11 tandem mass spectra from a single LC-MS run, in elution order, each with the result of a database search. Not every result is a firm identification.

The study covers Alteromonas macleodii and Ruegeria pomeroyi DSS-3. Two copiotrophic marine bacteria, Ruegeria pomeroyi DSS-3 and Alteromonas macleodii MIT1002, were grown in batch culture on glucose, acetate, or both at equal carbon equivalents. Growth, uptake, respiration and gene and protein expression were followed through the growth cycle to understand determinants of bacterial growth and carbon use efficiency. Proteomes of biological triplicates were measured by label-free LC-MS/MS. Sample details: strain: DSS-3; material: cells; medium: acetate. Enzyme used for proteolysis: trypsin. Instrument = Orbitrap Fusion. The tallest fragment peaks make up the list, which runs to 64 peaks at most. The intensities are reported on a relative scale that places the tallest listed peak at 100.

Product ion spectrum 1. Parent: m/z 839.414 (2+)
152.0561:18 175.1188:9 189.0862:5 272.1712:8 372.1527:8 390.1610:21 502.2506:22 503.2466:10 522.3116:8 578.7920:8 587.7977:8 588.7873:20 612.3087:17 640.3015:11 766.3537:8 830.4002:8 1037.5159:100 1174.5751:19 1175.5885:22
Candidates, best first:
#1 STSNIHPMASEHLPR as its M+1 isotope (0.99)
Elemental formula: C70H113N23O23S
Neutral mass: 1676.813 Da (M+1 peak)
Residues the ladder does not order: S1-T2, S3-N4, P7-E11, H12-L13
Peak labels: 175.1188 is y1, 272.1712 is y2, 522.3116 is y4, 1037.5159 is y9, 1174.5751 is y10, 587.7977 is y10^2+, 189.0862 is b2, 390.1610 is b4, 503.2466 is b5, 640.3015 is b6, 578.7920 is y10-H2O^2+, 372.1527 is b4-H2O, 612.3087 is a6, 830.4002 is parent-NH3^2+, 1175.5885 is y10 isotope

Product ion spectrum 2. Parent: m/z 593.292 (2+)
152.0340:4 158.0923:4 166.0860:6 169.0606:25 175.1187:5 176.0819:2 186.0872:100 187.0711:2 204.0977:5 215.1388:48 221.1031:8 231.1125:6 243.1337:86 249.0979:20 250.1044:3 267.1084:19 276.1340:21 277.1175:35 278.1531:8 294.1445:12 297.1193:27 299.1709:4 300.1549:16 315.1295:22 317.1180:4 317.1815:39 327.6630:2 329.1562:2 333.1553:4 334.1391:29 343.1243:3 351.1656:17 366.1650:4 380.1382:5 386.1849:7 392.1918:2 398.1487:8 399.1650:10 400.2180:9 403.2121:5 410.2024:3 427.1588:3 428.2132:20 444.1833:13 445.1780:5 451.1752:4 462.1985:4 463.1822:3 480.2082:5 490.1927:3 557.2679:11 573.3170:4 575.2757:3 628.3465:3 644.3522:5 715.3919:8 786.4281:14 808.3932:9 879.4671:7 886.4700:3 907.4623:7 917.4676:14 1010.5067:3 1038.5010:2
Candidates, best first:
#1 EHMAAAGIPMR as its M+2 isotope (0.99)
Elemental formula: C49H82N16O14S2
Neutral mass: 1184.569 Da (M+2 peak)
Residues the ladder does not order: E1-H2, G7-I8, P9-M10
Peak labels: 175.1187 is y1, 403.2121 is y3, 573.3170 is y5, 644.3522 is y6, 715.3919 is y7, 786.4281 is y8, 917.4676 is y9, 267.1084 is b2, 398.1487 is b3, 158.0923 is y1-NH3, 386.1849 is y3-NH3, 249.0979 is b2-H2O, 380.1382 is b3-H2O, 451.1752 is b4-H2O

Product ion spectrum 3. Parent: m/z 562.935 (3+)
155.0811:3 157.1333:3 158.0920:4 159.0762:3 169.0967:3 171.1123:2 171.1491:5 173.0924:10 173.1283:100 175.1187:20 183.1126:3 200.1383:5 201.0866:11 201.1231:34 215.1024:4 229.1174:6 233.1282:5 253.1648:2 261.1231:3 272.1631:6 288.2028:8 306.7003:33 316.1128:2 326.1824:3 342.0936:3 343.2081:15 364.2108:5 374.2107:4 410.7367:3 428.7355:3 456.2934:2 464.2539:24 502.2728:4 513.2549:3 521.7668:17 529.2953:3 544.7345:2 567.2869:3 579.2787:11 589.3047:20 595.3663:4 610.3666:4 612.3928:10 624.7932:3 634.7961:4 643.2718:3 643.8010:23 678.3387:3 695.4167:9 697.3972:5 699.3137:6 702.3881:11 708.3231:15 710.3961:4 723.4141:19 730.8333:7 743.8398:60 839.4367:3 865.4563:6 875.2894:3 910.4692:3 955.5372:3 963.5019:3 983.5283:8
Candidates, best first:
#1 SIAEEDDAEDLRPAR (0.99)
Elemental formula: C68H111N21O29
Neutral mass: 1685.783 Da
Residues the ladder does not order: S1-I2, L11-R12, P13-A14
Peak labels: 175.1187 is y1, 343.2081 is y3, 612.3928 is y5, 306.7003 is y5^2+, 364.2108 is y6^2+, 428.7355 is y7^2+, 464.2539 is y8^2+, 521.7668 is y9^2+, 579.2787 is y10^2+, 643.8010 is y11^2+, 708.3231 is y12^2+, 743.8398 is y13^2+, 201.1231 is b2, 272.1631 is b3, 158.0920 is y1-NH3, 326.1824 is y3-NH3, 595.3663 is y5-NH3, 710.3961 is y6-NH3, 839.4367 is y7-NH3, 910.4692 is y8-NH3, 513.2549 is y9-NH3^2+, 634.7961 is y11-H2O^2+, 699.3137 is y12-H2O^2+, 183.1126 is b2-H2O, 173.1283 is a2, 169.0967 is int PA, 173.0924 is int AE-CO, 201.0866 is int AE, 229.1174 is int DL, 316.1128 is int DAE

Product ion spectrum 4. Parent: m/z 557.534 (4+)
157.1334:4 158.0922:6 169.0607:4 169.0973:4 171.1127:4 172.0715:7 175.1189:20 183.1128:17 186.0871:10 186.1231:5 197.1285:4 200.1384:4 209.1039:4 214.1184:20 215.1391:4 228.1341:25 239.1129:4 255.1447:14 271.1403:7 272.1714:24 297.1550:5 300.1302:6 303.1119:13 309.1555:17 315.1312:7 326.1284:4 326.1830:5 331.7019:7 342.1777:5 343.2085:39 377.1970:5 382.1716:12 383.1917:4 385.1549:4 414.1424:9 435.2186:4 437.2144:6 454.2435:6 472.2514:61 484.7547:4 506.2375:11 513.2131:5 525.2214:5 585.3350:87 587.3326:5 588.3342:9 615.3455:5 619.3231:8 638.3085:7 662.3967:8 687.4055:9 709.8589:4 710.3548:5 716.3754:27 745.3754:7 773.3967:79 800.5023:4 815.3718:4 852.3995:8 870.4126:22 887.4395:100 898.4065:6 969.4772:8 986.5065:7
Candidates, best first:
#1 MGHAGAIVAGGKGGAEDKIEAMR as its M+1 isotope (0.90)
Elemental formula: C92H156N30O30S2
Neutral mass: 2226.107 Da (M+1 peak)
Residues the ladder does not order: M1-H3, A4-A6, G10-K18, A21-M22
Peak labels: 175.1189 is y1, 377.1970 is y3, 506.2375 is y4, 619.3231 is y5, 709.8589 is y14^2+, 745.3754 is y15^2+, 326.1284 is b3, 525.2214 is b6, 638.3085 is b7, 158.0922 is y1-NH3, 710.3548 is y14^2+ isotope

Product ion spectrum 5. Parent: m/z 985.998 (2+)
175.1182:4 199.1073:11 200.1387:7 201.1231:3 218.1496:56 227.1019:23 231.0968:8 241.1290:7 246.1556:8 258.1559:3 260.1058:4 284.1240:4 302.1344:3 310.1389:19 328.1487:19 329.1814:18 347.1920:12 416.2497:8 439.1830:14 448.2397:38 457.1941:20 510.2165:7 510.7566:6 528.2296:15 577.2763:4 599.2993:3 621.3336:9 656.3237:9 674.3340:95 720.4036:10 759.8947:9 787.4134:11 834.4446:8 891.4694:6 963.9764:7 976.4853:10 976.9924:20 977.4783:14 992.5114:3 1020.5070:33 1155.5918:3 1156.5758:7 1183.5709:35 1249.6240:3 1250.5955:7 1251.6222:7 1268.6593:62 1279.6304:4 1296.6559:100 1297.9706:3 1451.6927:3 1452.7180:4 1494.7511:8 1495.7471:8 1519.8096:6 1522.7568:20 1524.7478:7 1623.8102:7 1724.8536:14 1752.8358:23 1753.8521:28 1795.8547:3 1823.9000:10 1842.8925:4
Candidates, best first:
#1 TRTVYVNGEYLPETEAK as its M+1 isotope (0.99)
Elemental formula: C87H136N22O30
Neutral mass: 1969.981 Da (M+1 peak)
Residues the ladder does not order: T1-R2, T3-Y5, A16-K17
Peak labels: 218.1496 is y2, 347.1920 is y3, 448.2397 is y4, 577.2763 is y5, 674.3340 is y6, 787.4134 is y7, 1250.5955 is y11, 258.1559 is b2, 621.3336 is b5, 720.4036 is b6, 834.4446 is b7, 891.4694 is b8, 1020.5070 is b9, 510.7566 is b9^2+, 1183.5709 is b10, 1296.6559 is b11, 1522.7568 is b13, 1623.8102 is b14, 1752.8358 is b15, 200.1387 is y2-H2O, 201.1231 is y2-NH3, 329.1814 is y3-H2O, 656.3237 is y6-H2O, 241.1290 is b2-NH3, 1279.6304 is b11-NH3, 992.5114 is a9, 1268.6593 is a11, 1494.7511 is a13, 1724.8536 is a15, 976.4853 is parent-H2O^2+, 976.9924 is parent-NH3^2+, 199.1073 is int PE-CO, 227.1019 is int PE, 231.0968 is int ET, 284.1240 is int TEA-H2O, 302.1344 is int TEA, 310.1389 is int PET-H2O, 328.1487 is int PET, 457.1941 is int PETE, 528.2296 is int PETEA, 1495.7471 is a13 isotope, 1753.8521 is b15 isotope

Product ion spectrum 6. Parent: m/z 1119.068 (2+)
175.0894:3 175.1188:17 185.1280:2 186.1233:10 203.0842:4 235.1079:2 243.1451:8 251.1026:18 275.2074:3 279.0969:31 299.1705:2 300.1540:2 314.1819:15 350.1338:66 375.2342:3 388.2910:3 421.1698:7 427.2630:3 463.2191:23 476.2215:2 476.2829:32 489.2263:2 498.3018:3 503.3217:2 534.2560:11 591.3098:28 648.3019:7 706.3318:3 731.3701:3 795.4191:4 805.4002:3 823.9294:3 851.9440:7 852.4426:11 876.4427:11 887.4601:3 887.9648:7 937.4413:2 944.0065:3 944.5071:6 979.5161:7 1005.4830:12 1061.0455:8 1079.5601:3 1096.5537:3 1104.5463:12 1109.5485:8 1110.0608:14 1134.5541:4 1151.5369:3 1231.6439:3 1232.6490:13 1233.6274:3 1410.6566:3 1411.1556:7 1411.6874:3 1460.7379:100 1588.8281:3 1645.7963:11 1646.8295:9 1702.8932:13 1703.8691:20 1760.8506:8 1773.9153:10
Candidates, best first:
#1 DYALAGGKPMKVEAVDDTTVR as its M+1 isotope (0.99)
Elemental formula: C96H158N26O33S
Neutral mass: 2236.121 Da (M+1 peak)
Residues the ladder does not order: P9-M10, T19-V20
Peak labels: 175.1188 is y1, 375.2342 is y3, 476.2829 is y4, 591.3098 is y5, 706.3318 is y6, 805.4002 is y7, 876.4427 is y8, 1005.4830 is y9, 1104.5463 is y10, 1232.6490 is y11, 1460.7379 is y13, 1588.8281 is y14, 1702.8932 is y16, 851.9440 is y16^2+, 1773.9153 is y17, 887.4601 is y17^2+, 944.0065 is y18^2+, 979.5161 is y19^2+, 1061.0455 is y20^2+, 279.0969 is b2, 350.1338 is b3, 463.2191 is b4, 534.2560 is b5, 648.3019 is b7, 1231.6439 is b12, 1760.8506 is b17, 251.1026 is a2, 1109.5485 is parent-H2O^2+, 1110.0608 is parent-NH3^2+, 185.1280 is int AL, 186.1233 is int GK, 235.1079 is int YA, 243.1451 is int GGK, 299.1705 is int LAGG, 300.1540 is int VEA, 314.1819 is int AGGK, 852.4426 is y16^2+ isotope, 887.9648 is y17^2+ isotope, 944.5071 is y18^2+ isotope

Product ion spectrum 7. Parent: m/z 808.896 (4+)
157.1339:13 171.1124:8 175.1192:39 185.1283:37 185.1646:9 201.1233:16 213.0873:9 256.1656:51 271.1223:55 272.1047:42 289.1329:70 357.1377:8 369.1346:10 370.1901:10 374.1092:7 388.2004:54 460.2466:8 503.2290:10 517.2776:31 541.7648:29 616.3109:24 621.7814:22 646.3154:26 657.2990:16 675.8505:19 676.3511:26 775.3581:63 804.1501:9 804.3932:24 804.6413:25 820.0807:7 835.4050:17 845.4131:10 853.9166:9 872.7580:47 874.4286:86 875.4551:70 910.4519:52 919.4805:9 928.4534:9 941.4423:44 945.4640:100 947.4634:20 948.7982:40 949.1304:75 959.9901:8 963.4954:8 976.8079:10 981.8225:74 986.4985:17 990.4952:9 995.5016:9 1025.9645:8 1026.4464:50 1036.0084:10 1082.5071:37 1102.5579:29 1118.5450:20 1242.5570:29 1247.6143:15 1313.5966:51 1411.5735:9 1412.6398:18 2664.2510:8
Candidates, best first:
#1 C(cam)KVDLPRPQQQPDGSLVAC(cam)HAVEEGRLGD as its M+1 isotope (0.99)
Elemental formula: C134H219N43O46S2
Neutral mass: 3231.555 Da (M+1 peak)
Residues the ladder does not order: C1-K2, P6-Q11, P12-D13, G14-S15, L27-D29
Peak labels: 460.2466 is y4, 517.2776 is y5, 646.3154 is y6, 775.3581 is y7, 874.4286 is y8, 945.4640 is y9, 1082.5071 is y10, 541.7648 is y10^2+, 1242.5570 is y11, 621.7814 is y11^2+, 1313.5966 is y12, 657.2990 is y12^2+, 1412.6398 is y13, 835.4050 is y16^2+, 941.4423 is y18^2+, 872.7580 is y24^3+, 948.7982 is y26^3+, 981.8225 is y27^3+, 289.1329 is b2, 388.2004 is b3, 503.2290 is b4, 616.3109 is b5, 675.8505 is b11^2+, 853.9166 is b15^2+, 910.4519 is b16^2+, 959.9901 is b17^2+, 995.5016 is b18^2+, 976.8079 is b26^3+, 271.1223 is b2-H2O, 272.1047 is b2-NH3, 370.1901 is b3-H2O, 845.4131 is b15-NH3^2+, 986.4985 is b18-H2O^2+, 804.1501 is parent-H2O^4+, 804.3932 is parent-NH3^4+, 171.1124 is int VA, 201.1233 is int SL, 213.0873 is int PD, 357.1377 is int PDGS, 369.1346 is int AC(cam)H, 676.3511 is b11^2+ isotope, 804.6413 is parent-NH3^4+ isotope, 949.1304 is y26^3+ isotope

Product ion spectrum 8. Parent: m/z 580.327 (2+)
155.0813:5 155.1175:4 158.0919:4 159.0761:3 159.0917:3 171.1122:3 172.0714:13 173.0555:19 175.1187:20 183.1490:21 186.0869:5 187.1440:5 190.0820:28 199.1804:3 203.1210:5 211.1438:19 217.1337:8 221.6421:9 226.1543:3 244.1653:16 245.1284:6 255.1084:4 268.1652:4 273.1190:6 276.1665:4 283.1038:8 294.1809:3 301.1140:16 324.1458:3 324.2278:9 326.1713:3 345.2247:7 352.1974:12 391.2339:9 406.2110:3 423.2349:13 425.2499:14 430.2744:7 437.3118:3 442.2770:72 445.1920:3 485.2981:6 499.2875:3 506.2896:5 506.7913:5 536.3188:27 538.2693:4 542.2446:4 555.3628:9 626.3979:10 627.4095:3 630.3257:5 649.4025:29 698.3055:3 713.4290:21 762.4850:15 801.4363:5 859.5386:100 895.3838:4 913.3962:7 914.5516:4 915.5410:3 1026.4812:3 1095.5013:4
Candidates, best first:
#1 N(deam)GQPLIIFTR (0.95)
Elemental formula: C53H86N14O15
Neutral mass: 1158.639 Da
Residues the ladder does not order: N1-G2
Peak labels: 175.1187 is y1, 276.1665 is y2, 423.2349 is y3, 536.3188 is y4, 649.4025 is y5, 762.4850 is y6, 859.5386 is y7, 430.2744 is y7^2+, 173.0555 is b2, 301.1140 is b3, 158.0919 is y1-NH3, 406.2110 is y3-NH3, 485.2981 is y8-H2O^2+, 283.1038 is b3-H2O, 273.1190 is a3, 183.1490 is int PL-CO, 186.0869 is int GQ, 211.1438 is int PL, 324.2278 is int PLI, 437.3118 is int PLII

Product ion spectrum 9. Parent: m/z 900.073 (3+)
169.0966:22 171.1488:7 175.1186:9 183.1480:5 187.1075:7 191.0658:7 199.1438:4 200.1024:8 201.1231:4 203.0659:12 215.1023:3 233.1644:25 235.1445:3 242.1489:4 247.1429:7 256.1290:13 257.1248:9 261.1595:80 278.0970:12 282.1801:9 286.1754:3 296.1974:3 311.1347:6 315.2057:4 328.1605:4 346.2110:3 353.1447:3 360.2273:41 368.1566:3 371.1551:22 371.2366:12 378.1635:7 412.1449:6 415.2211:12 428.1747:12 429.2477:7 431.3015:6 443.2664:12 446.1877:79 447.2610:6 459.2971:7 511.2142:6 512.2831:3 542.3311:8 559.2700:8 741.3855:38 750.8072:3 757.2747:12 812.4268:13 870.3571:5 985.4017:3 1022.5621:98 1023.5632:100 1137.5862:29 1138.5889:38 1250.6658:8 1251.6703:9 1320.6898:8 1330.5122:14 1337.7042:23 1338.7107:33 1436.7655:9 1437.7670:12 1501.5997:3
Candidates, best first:
#1 MDAN(-nh3)GDAVLDSEEVAAAQQAGLLPASDG (0.35)
Neutral mass: 2697.197 Da
Peak labels: 191.0658 is y2, 278.0970 is y3, 446.1877 is y5, 559.2700 is y6, 757.2747 is b8, 870.3571 is b9, 985.4017 is b10, 1330.5122 is b13, 428.1747 is y5-H2O

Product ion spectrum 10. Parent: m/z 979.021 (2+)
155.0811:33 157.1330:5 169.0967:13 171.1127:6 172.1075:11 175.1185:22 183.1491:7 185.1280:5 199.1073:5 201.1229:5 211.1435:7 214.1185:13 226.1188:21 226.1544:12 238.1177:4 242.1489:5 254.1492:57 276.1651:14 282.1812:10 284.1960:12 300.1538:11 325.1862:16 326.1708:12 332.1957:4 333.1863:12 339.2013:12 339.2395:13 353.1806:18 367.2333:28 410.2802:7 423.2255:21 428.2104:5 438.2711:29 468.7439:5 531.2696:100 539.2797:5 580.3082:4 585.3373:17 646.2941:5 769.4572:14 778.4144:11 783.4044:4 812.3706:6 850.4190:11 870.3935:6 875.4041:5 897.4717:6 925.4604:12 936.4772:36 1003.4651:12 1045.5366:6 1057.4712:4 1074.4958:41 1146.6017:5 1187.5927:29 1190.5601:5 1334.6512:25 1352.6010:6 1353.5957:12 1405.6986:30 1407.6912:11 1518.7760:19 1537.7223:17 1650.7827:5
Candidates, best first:
#1 ALPGVIAFIAQQTDPMQR as its M+1 isotope (0.99)
Elemental formula: C87H142N24O25S
Neutral mass: 1956.027 Da (M+1 peak)
Residues the ladder does not order: A1-L2, Q12-T13, P15-Q17
Peak labels: 175.1185 is y1, 531.2696 is y4, 646.2941 is y5, 875.4041 is y7, 1003.4651 is y8, 1074.4958 is y9, 1187.5927 is y10, 1334.6512 is y11, 1405.6986 is y12, 1518.7760 is y13, 185.1280 is b2, 282.1812 is b3, 339.2013 is b4, 438.2711 is b5, 769.4572 is b8, 1057.4712 is y9-NH3, 157.1330 is a2, 254.1492 is int PGV, 284.1960 is int VIA, 332.1957 is int IAF, 367.2333 is int LPGV, 585.3373 is int PGVIAF

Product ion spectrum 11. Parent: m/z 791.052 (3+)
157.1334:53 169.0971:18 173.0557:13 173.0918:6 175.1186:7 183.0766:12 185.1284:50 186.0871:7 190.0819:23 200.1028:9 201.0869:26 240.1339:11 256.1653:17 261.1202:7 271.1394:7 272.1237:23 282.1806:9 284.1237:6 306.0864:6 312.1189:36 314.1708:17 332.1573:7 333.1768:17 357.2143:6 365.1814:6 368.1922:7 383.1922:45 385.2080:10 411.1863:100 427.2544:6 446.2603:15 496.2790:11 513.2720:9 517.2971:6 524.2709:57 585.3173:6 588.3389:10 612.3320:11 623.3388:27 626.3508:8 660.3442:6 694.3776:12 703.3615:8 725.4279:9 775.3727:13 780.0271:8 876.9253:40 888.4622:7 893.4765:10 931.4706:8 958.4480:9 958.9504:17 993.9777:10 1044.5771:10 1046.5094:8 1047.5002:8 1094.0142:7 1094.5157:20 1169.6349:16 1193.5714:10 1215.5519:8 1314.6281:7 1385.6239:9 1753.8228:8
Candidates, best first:
#1 ALAEAYPAAQAVFDEVDAALGEK and a sodium ion in place of a proton (+21.982 Da), position not fixed by the fragments (0.90)
Neutral mass: 2370.134 Da
Peak labels: 333.1768 is y3, 446.2603 is y4, 517.2971 is y5, 588.3389 is y6, 703.3615 is y7, 931.4706 is y9, 1215.5519 is y11, 1314.6281 is y12, 876.9253 is y17^2+, 958.4480 is y18^2+, 993.9777 is y19^2+, 1094.0142 is y21^2+, 185.1284 is b2, 256.1653 is b3, 385.2080 is b4, 157.1334 is a2, 357.2143 is a4, 240.1339 is int PAA, 271.1394 is int AAQ, 272.1237 is int AEA, 314.1708 is int LAE, 368.1922 is int PAAQ, 958.9504 is y18^2+ isotope